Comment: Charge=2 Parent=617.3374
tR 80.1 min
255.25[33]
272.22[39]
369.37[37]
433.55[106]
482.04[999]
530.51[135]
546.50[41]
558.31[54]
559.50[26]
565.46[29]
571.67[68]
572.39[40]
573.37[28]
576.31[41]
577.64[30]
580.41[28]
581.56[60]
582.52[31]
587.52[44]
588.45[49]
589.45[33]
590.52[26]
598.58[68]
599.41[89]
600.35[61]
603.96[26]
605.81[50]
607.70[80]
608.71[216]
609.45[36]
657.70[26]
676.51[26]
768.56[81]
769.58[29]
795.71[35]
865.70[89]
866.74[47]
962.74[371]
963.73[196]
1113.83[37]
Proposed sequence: C[Propionamide]PPPPLPINSK
Certainty: 0.75
Competing matches: none of these [0.25]
Observed mass: 1232.660 Da
Interpreted peaks: 482.04 = y_9^2+; 962.74 = y_9; 608.71 = parent-H2O^2+; 963.73 = y_9 isotope; 530.51 = y_10^2+; 433.55 = y_8^2+; 865.70 = y_8; 768.56 = y_7; 558.31 = y_5; 866.74 = y_8 isotope; 272.22 = b_2; 369.37 = b_3; 769.58 = y_7 isotope; 676.51 = b_6; 559.50 = y_5 isotope

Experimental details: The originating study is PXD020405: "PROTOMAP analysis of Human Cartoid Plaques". This sample is of Homo sapiens origin. Recorded for this sample: material: carotid atherosclerotic plaque tissue; clinical group: carotid atherosclerosis; method: SDS-PAGE in-gel tryptic digest, label-free LC-MS/MS; fraction: gel band 6. The enzyme used for digestion was trypsin. Frag. method: CID. Expect fragment mass errors of up to 0.5 m/z.